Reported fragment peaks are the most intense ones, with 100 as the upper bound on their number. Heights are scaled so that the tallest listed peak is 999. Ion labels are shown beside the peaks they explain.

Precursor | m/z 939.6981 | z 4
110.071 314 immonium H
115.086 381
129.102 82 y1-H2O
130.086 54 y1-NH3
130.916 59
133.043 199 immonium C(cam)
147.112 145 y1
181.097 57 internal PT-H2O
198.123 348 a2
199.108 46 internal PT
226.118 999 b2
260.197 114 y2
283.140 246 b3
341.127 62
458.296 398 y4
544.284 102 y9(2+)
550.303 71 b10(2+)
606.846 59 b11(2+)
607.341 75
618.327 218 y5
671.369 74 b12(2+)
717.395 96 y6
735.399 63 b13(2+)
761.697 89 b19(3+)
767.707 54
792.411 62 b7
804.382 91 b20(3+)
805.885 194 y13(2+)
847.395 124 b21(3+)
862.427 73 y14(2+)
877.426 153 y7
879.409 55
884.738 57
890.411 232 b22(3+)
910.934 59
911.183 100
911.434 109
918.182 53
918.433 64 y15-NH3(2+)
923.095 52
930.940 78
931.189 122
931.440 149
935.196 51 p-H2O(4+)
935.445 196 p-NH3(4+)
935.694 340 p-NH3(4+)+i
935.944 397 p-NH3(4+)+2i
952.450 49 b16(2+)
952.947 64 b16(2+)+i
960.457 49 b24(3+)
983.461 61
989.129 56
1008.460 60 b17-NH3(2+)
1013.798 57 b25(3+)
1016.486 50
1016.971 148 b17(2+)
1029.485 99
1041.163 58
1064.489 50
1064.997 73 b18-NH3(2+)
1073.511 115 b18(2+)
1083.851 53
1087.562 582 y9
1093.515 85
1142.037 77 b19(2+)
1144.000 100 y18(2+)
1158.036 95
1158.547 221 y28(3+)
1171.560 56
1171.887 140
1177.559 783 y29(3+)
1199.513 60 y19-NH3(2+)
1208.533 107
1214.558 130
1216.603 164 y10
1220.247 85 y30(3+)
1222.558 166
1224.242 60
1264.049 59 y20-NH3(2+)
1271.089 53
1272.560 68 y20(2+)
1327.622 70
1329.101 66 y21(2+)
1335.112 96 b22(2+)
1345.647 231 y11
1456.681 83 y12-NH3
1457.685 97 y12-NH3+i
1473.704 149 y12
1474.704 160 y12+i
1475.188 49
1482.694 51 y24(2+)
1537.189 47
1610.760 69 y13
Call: PQGPQQRPPLLQ[+0.9840]QC[+57.0215]C[+57.0215]NELHQEEPLC[+57.0215]VC[+57.0215]PTLK [70%] or PQGPQQRPPLLQQ[+0.9840]C[+57.0215]C[+57.0215]NELHQEEPLC[+57.0215]VC[+57.0215]PTLK [25%]
Localization is not certain.
Observed mass: 3754.763 Da

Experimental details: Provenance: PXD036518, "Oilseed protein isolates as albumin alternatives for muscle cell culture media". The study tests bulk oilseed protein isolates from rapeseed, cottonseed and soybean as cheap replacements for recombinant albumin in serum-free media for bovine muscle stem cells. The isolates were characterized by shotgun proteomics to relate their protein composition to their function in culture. Sample conditions: organism: Brassica napus; material: rapeseed protein isolate; extract: alkaline extraction, acid precipitation, soluble at pH 7.2, ultrafiltration 3 kDa. The sample was digested using trypsin. Mass spectrometer Orbitrap Exploris 480, fragmentation HCD.